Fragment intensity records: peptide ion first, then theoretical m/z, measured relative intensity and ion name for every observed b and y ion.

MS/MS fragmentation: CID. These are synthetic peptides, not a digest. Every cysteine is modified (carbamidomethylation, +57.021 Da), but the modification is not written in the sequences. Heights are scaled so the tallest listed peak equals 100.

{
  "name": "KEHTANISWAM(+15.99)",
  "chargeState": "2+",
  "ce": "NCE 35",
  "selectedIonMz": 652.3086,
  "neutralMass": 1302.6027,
  "Mz": [237.090, 258.145, 284.148, 341.169, 395.204, 397.711, 423.170, 441.227, 496.251, 510.202, 534.267, 567.289, 569.786, 588.261, 623.286, 681.331, 737.329, 794.416, 808.366, 881.448, 909.413, 1046.472, 1067.527, 1138.564, 1175.515],
  "relInt": [40, 8, 1, 1, 12, 1, 27, 3, 12, 57, 17, 23, 100, 9, 19, 14, 17, 91, 13, 46, 11, 14, 66, 69, 3],
  "ann": ["y2", "b2", "b5^2+", "b6^2+", "b3", "b7^2+", "y3", "b8^2+", "b4", "y4", "b9^2+", "b5", "b10^2+", "y10^2+", "y5", "b6", "y6", "b7", "y7", "b8", "y8", "y9", "b9", "b10", "y10"]
}

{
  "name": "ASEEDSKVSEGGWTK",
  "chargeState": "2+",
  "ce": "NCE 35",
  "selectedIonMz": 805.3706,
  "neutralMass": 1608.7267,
  "Mz": [248.160, 288.119, 374.161, 417.162, 432.217, 434.240, 467.212, 491.261, 496.264, 532.189, 539.780, 548.283, 560.244, 588.754, 597.293, 619.221, 661.815, 677.325, 681.794, 726.336, 732.318, 747.316, 764.357, 769.852, 846.384, 863.426, 933.416, 991.521, 1062.459, 1078.553, 1119.480, 1176.501, 1193.580, 1322.622, 1362.581, 1451.665, 1463.629],
  "relInt": [5, 1, 4, 4, 1, 4, 1, 5, 4, 13, 10, 42, 1, 3, 7, 10, 27, 18, 2, 18, 4, 16, 100, 21, 40, 75, 9, 26, 19, 63, 3, 8, 30, 10, 11, 2, 9],
  "ann": ["y2", "b3", "b7^2+", "b4", "y8^2+", "y3", "b9^2+", "y4", "y9^2+", "b5", "y10^2+", "y5", "b11^2+", "b12^2+", "y11^2+", "b6", "y12^2+", "y6", "b13^2+", "y13^2+", "b14^2+", "b7", "y7", "y14^2+", "b8", "y8", "b9", "y9", "b10", "y10", "b11", "b12", "y11", "y12", "b13", "y13", "b14"]
}

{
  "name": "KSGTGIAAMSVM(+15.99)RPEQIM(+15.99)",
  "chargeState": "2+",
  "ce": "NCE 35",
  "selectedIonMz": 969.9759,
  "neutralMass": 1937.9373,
  "Mz": [279.137, 374.203, 407.196, 409.215, 431.225, 502.266, 536.238, 544.309, 615.346, 627.288, 633.291, 653.834, 662.807, 686.383, 698.325, 702.360, 754.867, 766.882, 783.378, 789.392, 817.424, 830.911, 862.412, 887.453, 904.456, 905.928, 936.428, 1003.524, 1035.496, 1122.528, 1150.559, 1253.569, 1306.661, 1324.606, 1395.643, 1403.713, 1508.727, 1532.756, 1565.748, 1660.815, 1666.796, 1723.818, 1810.850],
  "relInt": [1, 1, 2, 1, 1, 1, 1, 8, 8, 1, 12, 2, 1, 8, 1, 1, 1, 7, 2, 16, 16, 19, 4, 60, 11, 100, 15, 8, 6, 22, 6, 15, 11, 14, 15, 1, 1, 6, 3, 2, 1, 1, 2],
  "ann": ["y2", "b4", "y3", "b9^2+", "b5", "b11^2+", "y4", "b6", "b7", "y10^2+", "y5", "b13^2+", "y11^2+", "b8", "y12^2+", "b14^2+", "y13^2+", "b15^2+", "y14^2+", "y6", "b9", "b16^2+", "y16^2+", "b17^2+", "b10", "y17^2+", "y7", "b11", "y8", "y9", "b12", "y10", "b13", "y11", "y12", "b14", "y13", "b15", "y14", "b16", "y15", "y16", "y17"]
}

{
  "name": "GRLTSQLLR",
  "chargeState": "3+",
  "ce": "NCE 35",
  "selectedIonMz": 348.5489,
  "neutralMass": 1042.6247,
  "Mz": [175.119, 201.147, 214.634, 258.150, 265.176, 288.203, 308.692, 322.180, 327.214, 359.216, 378.722, 401.287, 415.758, 428.262, 435.264, 515.294, 529.346, 616.378, 643.352, 756.436],
  "relInt": [8, 14, 5, 10, 19, 44, 11, 68, 5, 2, 45, 100, 3, 13, 6, 16, 15, 2, 10, 1],
  "ann": ["y1", "y3^2+", "b4^2+", "b5^2+", "y4^2+", "y2", "y5^2+", "b6^2+", "b3", "y6^2+", "b7^2+", "y3", "y7^2+", "b4", "b8^2+", "b5", "y4", "y5", "b6", "b7"]
}

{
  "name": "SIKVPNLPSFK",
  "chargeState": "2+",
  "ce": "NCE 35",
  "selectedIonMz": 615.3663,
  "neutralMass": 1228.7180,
  "Mz": [201.123, 263.173, 294.181, 296.179, 320.195, 329.218, 353.200, 381.213, 401.727, 425.263, 428.287, 451.261, 478.266, 515.308, 525.340, 542.313, 571.850, 591.350, 639.382, 705.393, 752.466, 802.446, 849.519, 901.514, 936.551, 1029.609, 1083.620],
  "relInt": [1, 1, 1, 1, 1, 8, 1, 1, 1, 1, 48, 1, 9, 47, 1, 1, 1, 1, 1, 1, 4, 100, 1, 27, 1, 6, 1],
  "ann": ["b2", "b5^2+", "y2", "y5^2+", "b6^2+", "b3", "y6^2+", "y3", "y7^2+", "b8^2+", "b4", "y8^2+", "y4", "y9^2+", "b5", "b10^2+", "y10^2+", "y5", "b6", "y6", "b7", "y7", "b8", "y8", "b9", "y9", "b10"]
}

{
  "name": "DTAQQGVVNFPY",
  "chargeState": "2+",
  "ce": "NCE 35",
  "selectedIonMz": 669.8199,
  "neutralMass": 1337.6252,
  "Mz": [182.081, 217.082, 279.134, 288.119, 416.178, 426.202, 540.245, 544.236, 601.258, 639.314, 700.326, 738.382, 795.404, 799.394, 913.437, 923.462, 1051.521, 1060.506, 1122.558, 1157.559, 1223.605],
  "relInt": [1, 2, 42, 2, 8, 27, 23, 14, 8, 100, 90, 5, 20, 35, 36, 18, 4, 45, 1, 4, 1],
  "ann": ["y1", "b2", "y2", "b3", "b4", "y3", "y4", "b5", "b6", "y5", "b7", "y6", "y7", "b8", "b9", "y8", "y9", "b10", "y10", "b11", "y11"]
}

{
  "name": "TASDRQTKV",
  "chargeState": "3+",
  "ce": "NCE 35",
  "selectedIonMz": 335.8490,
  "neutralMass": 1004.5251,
  "Mz": [118.086, 173.092, 174.118, 238.147, 246.181, 260.124, 266.130, 316.198, 330.159, 347.229, 373.711, 417.227, 444.730, 452.746, 475.287, 746.416, 760.358],
  "relInt": [1, 13, 1, 1, 1, 1, 1, 1, 49, 1, 1, 100, 5, 17, 1, 1, 1],
  "ann": ["y1", "b2", "y3^2+", "y4^2+", "y2", "b3", "b5^2+", "y5^2+", "b6^2+", "y3", "y6^2+", "y7^2+", "b8^2+", "y8^2+", "y4", "y6", "b7"]
}

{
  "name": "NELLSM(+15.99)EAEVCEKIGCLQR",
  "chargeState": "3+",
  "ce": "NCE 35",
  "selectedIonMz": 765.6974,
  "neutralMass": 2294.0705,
  "Mz": [244.093, 303.178, 317.160, 357.177, 416.262, 437.750, 470.261, 502.271, 557.293, 576.292, 582.287, 631.821, 633.314, 696.342, 704.328, 731.861, 746.398, 775.347, 796.382, 831.889, 833.371, 860.400, 869.900, 874.493, 904.408, 913.416, 940.415, 969.958, 996.957, 1003.535, 1026.500, 1033.451, 1060.987, 1132.519, 1163.566, 1262.634, 1292.550, 1591.757],
  "relInt": [11, 2, 1, 33, 1, 1, 10, 2, 2, 2, 15, 7, 11, 5, 3, 10, 5, 1, 4, 2, 2, 2, 9, 1, 5, 100, 1, 99, 1, 1, 75, 2, 2, 3, 1, 1, 1, 1],
  "ann": ["b2", "y2", "y5^2+", "b3", "y3", "y7^2+", "b4", "y8^2+", "b5", "y4", "y9^2+", "y10^2+", "y5", "y11^2+", "b6", "y12^2+", "y6", "b13^2+", "y13^2+", "b14^2+", "b7", "b15^2+", "y14^2+", "y7", "b8", "y15^2+", "b16^2+", "y16^2+", "b17^2+", "y8", "y17^2+", "b9", "b18^2+", "b10", "y9", "y10", "b11", "y13"]
}

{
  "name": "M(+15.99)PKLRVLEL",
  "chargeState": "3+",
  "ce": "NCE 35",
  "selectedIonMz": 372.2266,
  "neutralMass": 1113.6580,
  "Mz": [132.102, 187.099, 243.641, 245.095, 261.145, 321.691, 371.226, 373.190, 427.768, 435.792, 473.297, 492.289, 629.398, 741.444, 742.482, 854.528, 870.577],
  "relInt": [26, 1, 13, 1, 2, 3, 1, 1, 50, 1, 1, 100, 1, 1, 1, 1, 1],
  "ann": ["y1", "b3^2+", "b4^2+", "b2", "y2", "b5^2+", "b6^2+", "b3", "b7^2+", "y7^2+", "y4", "b8^2+", "y5", "b6", "y6", "b7", "y7"]
}

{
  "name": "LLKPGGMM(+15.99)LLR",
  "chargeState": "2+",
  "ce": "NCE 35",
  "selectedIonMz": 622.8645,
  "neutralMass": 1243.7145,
  "Mz": [175.119, 227.175, 255.176, 288.203, 340.185, 349.207, 355.270, 397.207, 401.287, 445.733, 452.323, 509.780, 535.809, 548.323, 566.323, 566.366, 679.363, 697.407, 736.384, 793.406, 844.442, 890.459, 957.526, 1018.554, 1070.610, 1131.638],
  "relInt": [1, 2, 1, 1, 1, 1, 3, 1, 1, 4, 1, 45, 1, 1, 4, 4, 1, 3, 2, 3, 1, 100, 1, 3, 1, 1],
  "ann": ["y1", "b2", "b5^2+", "y2", "y5^2+", "b7^2+", "b3", "y7^2+", "y3", "y8^2+", "b4", "y9^2+", "b10^2+", "y4", "y10^2+", "b6", "y5", "b7", "y6", "y7", "b8", "y8", "b9", "y9", "b10", "y10"]
}

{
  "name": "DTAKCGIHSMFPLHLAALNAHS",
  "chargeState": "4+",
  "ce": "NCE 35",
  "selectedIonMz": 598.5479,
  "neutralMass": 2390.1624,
  "Mz": [214.598, 217.082, 243.109, 271.140, 288.119, 295.141, 314.146, 317.137, 324.152, 342.177, 349.530, 398.719, 416.214, 428.189, 442.208, 449.206, 467.249, 474.583, 485.724, 503.594, 523.791, 532.587, 541.273, 549.280, 551.244, 570.281, 572.317, 576.245, 586.975, 605.982, 612.310, 617.640, 624.779, 633.266, 645.851, 655.334, 659.326, 673.305, 683.347, 693.349, 711.372, 717.028, 725.703, 729.847, 746.350, 754.888, 759.386, 762.714, 796.431, 798.377, 823.417, 854.919, 883.409, 890.437, 908.470, 925.956, 933.490, 970.441, 982.498, 988.485, 1039.519, 1046.574, 1052.533, 1101.482, 1138.575, 1143.567, 1143.627, 1248.550, 1290.695, 1345.603, 1421.736, 1458.687],
  "relInt": [1, 2, 7, 1, 1, 1, 2, 1, 1, 2, 1, 3, 2, 11, 13, 3, 14, 1, 11, 4, 26, 67, 19, 15, 8, 71, 38, 3, 17, 2, 35, 10, 9, 4, 14, 13, 8, 12, 68, 28, 30, 29, 26, 100, 15, 31, 4, 8, 40, 35, 5, 2, 2, 2, 1, 1, 2, 1, 2, 1, 3, 1, 1, 1, 1, 1, 1, 1, 1, 1, 1, 1],
  "ann": ["y4^2+", "b2", "y2", "y5^2+", "b3", "b8^3+", "y3", "b6^2+", "b9^3+", "y7^2+", "y10^3+", "y8^2+", "b4", "y4", "b8^2+", "b12^3+", "y9^2+", "y13^3+", "b9^2+", "y14^3+", "y10^2+", "b14^3+", "y5", "y15^3+", "b10^2+", "b15^3+", "y11^2+", "b5", "y16^3+", "y17^3+", "y6", "b17^3+", "b11^2+", "b6", "y12^2+", "b18^3+", "y18^3+", "b12^2+", "y7", "b19^3+", "y13^2+", "b20^3+", "y20^3+", "b13^2+", "b7", "y14^2+", "y21^3+", "b21^3+", "y8", "b14^2+", "y15^2+", "b15^2+", "b8", "b16^2+", "y17^2+", "b17^2+", "y9", "b9", "b18^2+", "y18^2+", "b19^2+", "y10", "y19^2+", "b10", "y21^2+", "b21^2+", "y11", "b11", "y12", "b12", "y13", "b13"]
}

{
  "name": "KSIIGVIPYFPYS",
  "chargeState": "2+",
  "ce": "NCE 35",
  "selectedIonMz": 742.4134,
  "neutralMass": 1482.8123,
  "Mz": [216.134, 269.113, 329.218, 356.242, 366.166, 404.768, 442.302, 486.300, 499.324, 513.234, 559.834, 598.392, 608.360, 676.298, 689.892, 711.476, 773.350, 808.529, 886.435, 971.592, 985.503, 1042.524, 1118.661, 1155.609, 1215.714, 1268.693, 1355.725, 1378.777],
  "relInt": [1, 2, 1, 1, 45, 1, 3, 1, 1, 11, 3, 34, 15, 7, 18, 94, 82, 1, 36, 15, 1, 4, 100, 2, 1, 1, 1, 1],
  "ann": ["b2", "y2", "b3", "b7^2+", "y3", "b8^2+", "b4", "b9^2+", "b5", "y4", "b10^2+", "b6", "b11^2+", "y5", "b12^2+", "b7", "y6", "b8", "y7", "b9", "y8", "y9", "b10", "y10", "b11", "y11", "y12", "b12"]
}

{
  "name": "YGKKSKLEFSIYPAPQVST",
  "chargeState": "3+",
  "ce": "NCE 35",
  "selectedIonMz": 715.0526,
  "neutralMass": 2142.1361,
  "Mz": [207.098, 221.092, 239.145, 282.661, 306.166, 346.708, 349.187, 434.225, 467.771, 477.282, 531.277, 541.306, 564.314, 584.822, 602.314, 641.364, 692.409, 699.367, 722.895, 771.422, 790.422, 806.940, 855.467, 862.430, 897.985, 919.496, 934.536, 962.033, 969.030, 990.544, 1012.546, 1062.547, 1081.604, 1168.636, 1209.615, 1281.720, 1338.658, 1444.783, 1612.873],
  "relInt": [1, 1, 1, 1, 1, 1, 1, 1, 1, 1, 13, 1, 1, 2, 1, 14, 1, 11, 18, 3, 1, 68, 3, 7, 1, 68, 1, 1, 100, 1, 10, 1, 1, 1, 1, 1, 1, 1, 1],
  "ann": ["y2", "b2", "b4^2+", "b5^2+", "y3", "b6^2+", "b3", "y4", "b8^2+", "b4", "y5", "b9^2+", "b5", "b10^2+", "y6", "b11^2+", "b6", "y7", "b12^2+", "b13^2+", "y14^2+", "b14^2+", "b15^2+", "y8", "y16^2+", "b16^2+", "b8", "y17^2+", "b17^2+", "y18^2+", "b18^2+", "y10", "b9", "b10", "y11", "b11", "y12", "b12", "b14"]
}